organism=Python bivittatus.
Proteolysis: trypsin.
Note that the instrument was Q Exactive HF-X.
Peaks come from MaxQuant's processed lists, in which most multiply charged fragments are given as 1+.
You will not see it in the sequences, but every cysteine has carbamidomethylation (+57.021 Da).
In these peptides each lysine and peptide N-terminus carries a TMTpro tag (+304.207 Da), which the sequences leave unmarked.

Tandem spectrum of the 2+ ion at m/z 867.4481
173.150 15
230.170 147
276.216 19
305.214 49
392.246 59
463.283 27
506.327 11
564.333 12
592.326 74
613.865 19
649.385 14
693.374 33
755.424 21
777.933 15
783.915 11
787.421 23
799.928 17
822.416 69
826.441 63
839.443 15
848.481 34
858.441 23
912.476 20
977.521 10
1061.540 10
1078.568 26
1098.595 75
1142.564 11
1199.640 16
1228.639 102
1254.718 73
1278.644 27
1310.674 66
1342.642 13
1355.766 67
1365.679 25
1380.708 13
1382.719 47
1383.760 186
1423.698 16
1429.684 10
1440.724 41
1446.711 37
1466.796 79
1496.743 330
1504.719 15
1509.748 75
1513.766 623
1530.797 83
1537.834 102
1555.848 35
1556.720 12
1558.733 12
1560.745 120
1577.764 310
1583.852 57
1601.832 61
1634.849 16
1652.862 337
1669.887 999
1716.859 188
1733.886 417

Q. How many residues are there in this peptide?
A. The peptide has 10 residues.

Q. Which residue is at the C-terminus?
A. Asparagine [N].

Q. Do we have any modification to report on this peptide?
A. Yes (oxidation on M8).

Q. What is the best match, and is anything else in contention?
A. SAETEKEM[+15.9949]AN (prob. 0.99)

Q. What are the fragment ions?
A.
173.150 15 ?
230.170 147 ?
276.216 19 ?
305.214 49 tag ion
392.246 59 b1
463.283 27 b2
506.327 11 ?
564.333 12 a3
592.326 74 b3
613.865 19 ?
649.385 14 ?
693.374 33 b4
755.424 21 ?
777.933 15 ?
783.915 11 ?
787.421 23 ?
799.928 17 ?
822.416 69 b5
826.441 63 ?
839.443 15 ?
848.481 34 y5-64
858.441 23 p-18^2
912.476 20 y5
977.521 10 y6-64
1061.540 10 ?
1078.568 26 y7-64
1098.595 75 ?
1142.564 11 y7
1199.640 16 ?
1228.639 102 ?
1254.718 73 b6
1278.644 27 y9-64
1310.674 66 ?
1342.642 13 y9
1355.766 67 a7
1365.679 25 ?
1380.708 13 ?
1382.719 47 ?
1383.760 186 b7
1423.698 16 ?
1429.684 10 ?
1440.724 41 ?
1446.711 37 ?
1466.796 79 b8-64
1496.743 330 ?
1504.719 15 ?
1509.748 75 ?
1513.766 623 b8-17
1530.797 83 b8
1537.834 102 b9-64
1555.848 35 ?
1556.720 12 ?
1558.733 12 ?
1560.745 120 ?
1577.764 310 ?
1583.852 57 ?
1601.832 61 b9
1634.849 16 ?
1652.862 337 ?
1669.887 999 ?
1716.859 188 ?
1733.886 417 p

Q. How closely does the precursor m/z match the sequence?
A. A theoretical m/z of 867.4472 puts the error at +1.0 ppm.

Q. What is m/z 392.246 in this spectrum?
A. m/z 392.246 corresponds to b1, i.e. the first residue (S), charge 1+.